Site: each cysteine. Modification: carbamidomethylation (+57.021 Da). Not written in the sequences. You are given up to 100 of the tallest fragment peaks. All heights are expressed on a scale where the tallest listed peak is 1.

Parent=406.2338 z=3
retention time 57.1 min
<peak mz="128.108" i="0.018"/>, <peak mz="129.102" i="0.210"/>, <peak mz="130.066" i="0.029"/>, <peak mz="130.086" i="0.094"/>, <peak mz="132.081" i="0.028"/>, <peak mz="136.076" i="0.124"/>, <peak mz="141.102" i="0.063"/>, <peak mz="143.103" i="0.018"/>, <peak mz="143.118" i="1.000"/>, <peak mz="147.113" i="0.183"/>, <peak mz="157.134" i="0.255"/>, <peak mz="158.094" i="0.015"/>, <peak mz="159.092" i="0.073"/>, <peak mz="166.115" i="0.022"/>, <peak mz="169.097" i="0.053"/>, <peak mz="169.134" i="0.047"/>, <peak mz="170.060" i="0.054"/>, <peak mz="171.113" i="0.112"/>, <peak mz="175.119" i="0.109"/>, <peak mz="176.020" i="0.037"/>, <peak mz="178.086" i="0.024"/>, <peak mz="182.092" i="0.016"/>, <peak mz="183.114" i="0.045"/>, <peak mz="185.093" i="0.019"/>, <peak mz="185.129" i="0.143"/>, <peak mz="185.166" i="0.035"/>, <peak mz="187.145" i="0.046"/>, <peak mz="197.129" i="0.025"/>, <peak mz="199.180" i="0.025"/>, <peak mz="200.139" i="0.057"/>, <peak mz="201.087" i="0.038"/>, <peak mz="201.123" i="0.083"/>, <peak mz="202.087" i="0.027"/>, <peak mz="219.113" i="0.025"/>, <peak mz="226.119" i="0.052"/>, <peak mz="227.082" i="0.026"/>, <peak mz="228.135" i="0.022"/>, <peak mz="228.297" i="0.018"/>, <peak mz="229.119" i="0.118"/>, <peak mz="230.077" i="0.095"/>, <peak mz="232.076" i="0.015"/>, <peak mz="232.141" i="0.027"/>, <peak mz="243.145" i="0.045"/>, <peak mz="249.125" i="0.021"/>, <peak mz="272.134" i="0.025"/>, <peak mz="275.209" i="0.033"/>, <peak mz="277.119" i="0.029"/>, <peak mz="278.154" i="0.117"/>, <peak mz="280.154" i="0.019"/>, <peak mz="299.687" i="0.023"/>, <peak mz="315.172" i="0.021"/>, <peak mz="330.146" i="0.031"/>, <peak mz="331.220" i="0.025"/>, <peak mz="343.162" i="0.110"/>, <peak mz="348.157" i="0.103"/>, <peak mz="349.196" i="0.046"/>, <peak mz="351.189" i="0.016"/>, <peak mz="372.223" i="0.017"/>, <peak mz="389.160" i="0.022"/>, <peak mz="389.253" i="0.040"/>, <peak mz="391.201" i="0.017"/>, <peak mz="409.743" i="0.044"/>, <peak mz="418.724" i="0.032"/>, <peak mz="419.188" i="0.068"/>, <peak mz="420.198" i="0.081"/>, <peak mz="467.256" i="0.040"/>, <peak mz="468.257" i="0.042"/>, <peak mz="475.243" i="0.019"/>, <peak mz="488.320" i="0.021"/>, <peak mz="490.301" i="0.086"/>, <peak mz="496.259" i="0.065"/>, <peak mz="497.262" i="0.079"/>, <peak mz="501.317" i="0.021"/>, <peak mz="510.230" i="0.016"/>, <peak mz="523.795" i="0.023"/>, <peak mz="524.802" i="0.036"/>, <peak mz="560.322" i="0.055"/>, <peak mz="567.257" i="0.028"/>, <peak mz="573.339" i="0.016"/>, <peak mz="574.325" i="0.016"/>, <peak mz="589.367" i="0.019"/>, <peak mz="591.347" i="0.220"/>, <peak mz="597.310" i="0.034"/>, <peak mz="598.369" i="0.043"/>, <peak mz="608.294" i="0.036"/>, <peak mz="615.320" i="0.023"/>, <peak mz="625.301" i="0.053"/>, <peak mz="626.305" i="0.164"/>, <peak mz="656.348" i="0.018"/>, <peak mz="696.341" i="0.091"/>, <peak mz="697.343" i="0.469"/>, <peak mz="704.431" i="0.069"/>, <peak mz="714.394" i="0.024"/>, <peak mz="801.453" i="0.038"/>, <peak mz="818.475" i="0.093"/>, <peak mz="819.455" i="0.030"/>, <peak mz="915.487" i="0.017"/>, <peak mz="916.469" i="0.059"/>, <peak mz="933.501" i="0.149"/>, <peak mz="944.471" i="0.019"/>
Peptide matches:
#1 GIIDNLTTNKK 0.99
Modified residues: none; Elemental formula: C52H93N15O18; Calculated monoisotopic mass: 1215.6823 Da; Error: -2.2 ppm; Intensity explained: 40%; Observed mass: 1215.680 Da
Marked peaks: y1 (147.113) | y2 (275.209) | y3 (389.253) | y4 (490.301) | y5 (591.347) | y6 (704.431) | y7 (818.475) | y7 2+ (409.743) | y8 (933.501) | y8 2+ (467.256) | y9 2+ (523.795) | b2 (171.113) | y1-H2O (129.102) | y1-NH3 (130.086) | y3-NH3 (372.223) | y5-H2O (573.339) | y5-NH3 (574.325) | y7-NH3 (801.453) | y8-H2O (915.487) | y8-NH3 (916.469) | a2 (143.118) | int(IDN) (343.162)

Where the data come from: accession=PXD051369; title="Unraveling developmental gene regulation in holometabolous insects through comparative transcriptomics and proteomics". The sample analysed here came from Bombyx mori. Experimental condition: material: whole animal; time: egg, freshly laid (white); stage: egg. Enzyme used for proteolysis: trypsin. MS instrument: Orbitrap Exploris 480 | fragmentation: HCD.